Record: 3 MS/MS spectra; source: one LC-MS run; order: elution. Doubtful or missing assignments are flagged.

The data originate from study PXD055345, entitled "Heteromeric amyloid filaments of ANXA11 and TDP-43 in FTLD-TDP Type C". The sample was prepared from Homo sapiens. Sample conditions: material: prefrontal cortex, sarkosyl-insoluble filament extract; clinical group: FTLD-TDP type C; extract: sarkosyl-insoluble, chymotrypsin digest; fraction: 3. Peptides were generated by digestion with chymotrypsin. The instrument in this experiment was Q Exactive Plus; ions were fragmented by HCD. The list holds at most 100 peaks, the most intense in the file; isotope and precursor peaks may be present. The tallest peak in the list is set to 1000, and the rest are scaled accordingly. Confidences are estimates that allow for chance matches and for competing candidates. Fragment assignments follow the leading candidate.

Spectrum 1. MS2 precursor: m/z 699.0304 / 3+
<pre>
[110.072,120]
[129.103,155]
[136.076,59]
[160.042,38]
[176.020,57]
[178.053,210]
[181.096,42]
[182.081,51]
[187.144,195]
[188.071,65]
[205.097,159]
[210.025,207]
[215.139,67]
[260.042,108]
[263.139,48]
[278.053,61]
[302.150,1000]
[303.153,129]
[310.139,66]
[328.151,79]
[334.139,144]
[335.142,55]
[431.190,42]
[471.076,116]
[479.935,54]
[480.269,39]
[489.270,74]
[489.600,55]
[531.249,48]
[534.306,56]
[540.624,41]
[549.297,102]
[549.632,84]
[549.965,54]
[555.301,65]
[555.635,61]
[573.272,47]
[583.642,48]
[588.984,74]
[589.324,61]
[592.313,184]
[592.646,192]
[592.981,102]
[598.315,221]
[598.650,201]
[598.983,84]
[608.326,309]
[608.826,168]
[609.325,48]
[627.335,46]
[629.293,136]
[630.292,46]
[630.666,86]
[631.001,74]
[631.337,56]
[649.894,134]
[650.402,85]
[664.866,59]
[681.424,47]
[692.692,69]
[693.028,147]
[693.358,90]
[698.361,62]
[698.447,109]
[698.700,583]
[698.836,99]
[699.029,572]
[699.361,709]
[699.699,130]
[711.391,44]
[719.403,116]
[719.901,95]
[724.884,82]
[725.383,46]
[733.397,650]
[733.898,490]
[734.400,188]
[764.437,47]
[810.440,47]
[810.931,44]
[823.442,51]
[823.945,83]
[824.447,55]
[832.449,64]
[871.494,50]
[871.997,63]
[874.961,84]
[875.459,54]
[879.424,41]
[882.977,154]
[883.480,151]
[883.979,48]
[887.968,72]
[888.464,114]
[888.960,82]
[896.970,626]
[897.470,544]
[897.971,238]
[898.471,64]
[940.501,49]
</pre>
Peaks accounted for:
205.097,y(1) +W
302.150,y(2) +P
431.190,y(3) +E
629.293,y(5) +PT
531.249,b(5)
608.326,b(11)^2
664.866,b(12)^2 +L
733.397,b(13)^2 +H
832.449,b(15)^2 +PT
896.970,b(16)^2 +E
724.884,b(13)-17^2
823.442,b(15)-18^2
887.968,b(16)-18^2
888.464,b(16)-17^2
692.692,prec-18^3
693.028,prec-17^3
698.700,prec^3
310.139,internal PTE-18
328.151,internal PTE
110.072,H immonium
303.153,y(2)+i
608.826,b(11)^2+i
609.325,b(11)^2+2i
630.292,y(5)+i
693.358,prec-17^3+i
699.029,prec^3+i
699.361,prec^3+2i
699.699,prec^3+3i
725.383,b(13)-17^2+i
733.898,b(13)^2+i
734.400,b(13)^2+2i
823.945,b(15)-18^2+i
824.447,b(15)-18^2+2i
888.960,b(16)-17^2+i
897.470,b(16)^2+i
897.971,b(16)^2+2i
898.471,b(16)^2+3i
Proposed peptide: TARSDRVKSVDLHPTEPW with an M+1 precursor
Match confidence: highly likely
Modified residues: none
Protein's organism: Homo sapiens

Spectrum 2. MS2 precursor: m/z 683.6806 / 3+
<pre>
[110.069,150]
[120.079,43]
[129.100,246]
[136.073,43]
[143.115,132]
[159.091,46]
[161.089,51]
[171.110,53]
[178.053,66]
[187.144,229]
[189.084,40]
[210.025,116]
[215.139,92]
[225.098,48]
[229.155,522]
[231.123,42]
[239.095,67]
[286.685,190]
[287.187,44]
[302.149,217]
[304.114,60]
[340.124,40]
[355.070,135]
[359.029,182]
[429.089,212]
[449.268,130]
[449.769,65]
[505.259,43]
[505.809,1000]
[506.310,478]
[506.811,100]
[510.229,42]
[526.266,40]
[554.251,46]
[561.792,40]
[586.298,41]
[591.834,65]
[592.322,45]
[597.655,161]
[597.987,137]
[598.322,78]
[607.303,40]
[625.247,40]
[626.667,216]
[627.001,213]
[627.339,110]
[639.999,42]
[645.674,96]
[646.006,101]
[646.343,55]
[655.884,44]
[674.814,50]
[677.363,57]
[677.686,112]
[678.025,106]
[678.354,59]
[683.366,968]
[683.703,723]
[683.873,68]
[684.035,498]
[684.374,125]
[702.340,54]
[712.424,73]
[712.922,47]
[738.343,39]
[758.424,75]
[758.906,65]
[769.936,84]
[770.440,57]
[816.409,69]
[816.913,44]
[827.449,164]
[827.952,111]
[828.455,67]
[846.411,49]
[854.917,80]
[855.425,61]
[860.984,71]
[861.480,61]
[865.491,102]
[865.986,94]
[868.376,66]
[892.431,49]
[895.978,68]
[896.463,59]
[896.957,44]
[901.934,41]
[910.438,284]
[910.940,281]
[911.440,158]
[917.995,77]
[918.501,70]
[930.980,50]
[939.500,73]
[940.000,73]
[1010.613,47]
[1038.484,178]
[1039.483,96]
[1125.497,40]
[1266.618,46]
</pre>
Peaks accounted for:
229.155,y(2) +PL
816.409,y(14)^2
189.084,b(2) +TS
304.114,b(3) +D
554.251,b(5) +LH
846.411,b(15)^2
910.438,b(16)^2 +Q
901.934,b(16)-17^2
161.089,a(2)
110.069,H immonium
120.079,F immonium
136.073,Y immonium
816.913,y(14)^2+i
910.940,b(16)^2+i
911.440,b(16)^2+2i
Proposed peptide: TSDLHFQVSKDRYGGQPL with an M+1 precursor
Match confidence: more likely than not

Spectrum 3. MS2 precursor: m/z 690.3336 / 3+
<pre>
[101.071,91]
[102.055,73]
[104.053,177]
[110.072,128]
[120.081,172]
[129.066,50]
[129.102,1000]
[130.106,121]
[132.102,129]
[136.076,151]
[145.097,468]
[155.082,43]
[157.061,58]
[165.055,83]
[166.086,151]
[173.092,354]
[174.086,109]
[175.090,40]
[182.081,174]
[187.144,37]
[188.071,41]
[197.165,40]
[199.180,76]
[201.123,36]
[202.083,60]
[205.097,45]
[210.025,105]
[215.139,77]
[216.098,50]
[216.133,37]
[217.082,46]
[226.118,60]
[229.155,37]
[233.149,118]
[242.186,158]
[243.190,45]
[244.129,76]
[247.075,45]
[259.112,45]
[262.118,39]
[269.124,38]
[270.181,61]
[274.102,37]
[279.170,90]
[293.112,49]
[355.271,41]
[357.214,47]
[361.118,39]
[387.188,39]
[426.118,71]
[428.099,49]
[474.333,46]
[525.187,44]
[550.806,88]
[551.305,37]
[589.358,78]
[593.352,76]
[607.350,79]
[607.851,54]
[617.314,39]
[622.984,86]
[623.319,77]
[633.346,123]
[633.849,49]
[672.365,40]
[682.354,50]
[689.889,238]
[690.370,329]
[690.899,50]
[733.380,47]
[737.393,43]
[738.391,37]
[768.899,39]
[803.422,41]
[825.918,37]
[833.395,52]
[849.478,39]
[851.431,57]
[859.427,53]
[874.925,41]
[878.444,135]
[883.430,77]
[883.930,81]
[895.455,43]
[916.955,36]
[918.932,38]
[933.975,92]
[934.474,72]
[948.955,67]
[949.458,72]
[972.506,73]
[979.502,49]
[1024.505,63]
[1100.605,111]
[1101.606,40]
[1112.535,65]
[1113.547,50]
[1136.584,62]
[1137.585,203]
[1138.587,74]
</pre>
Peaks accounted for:
132.102,y(1) +L
233.149,y(2) +T
474.333,y(4) +KL
589.358,y(5) +D
849.478,y(7) +M[+15.9949]I
1136.584,y(10) +ASE
733.380,y(13)^2 +SKN
768.899,y(14)^2 +A
825.918,y(15)^2 +N
883.430,y(16)^2 +D
948.955,y(17)^2 +M
173.092,b(2) +TA
918.932,b(17)^2
215.139,y(2)-18
229.155,y(4)-17^2
851.431,y(16)-64^2
874.925,y(16)-17^2
916.955,y(17)-64^2
155.082,b(2)-18
145.097,a(2)
357.214,internal IDK
361.118,internal MDN
102.055,E immonium
104.053,M immonium
883.930,y(16)^2+i
949.458,y(17)^2+i
Proposed peptide: TAMDNASKNASEM[+15.9949]IDKLTL
Match confidence: almost certain
Modified residues: oxidation on M13
Protein's organism: Homo sapiens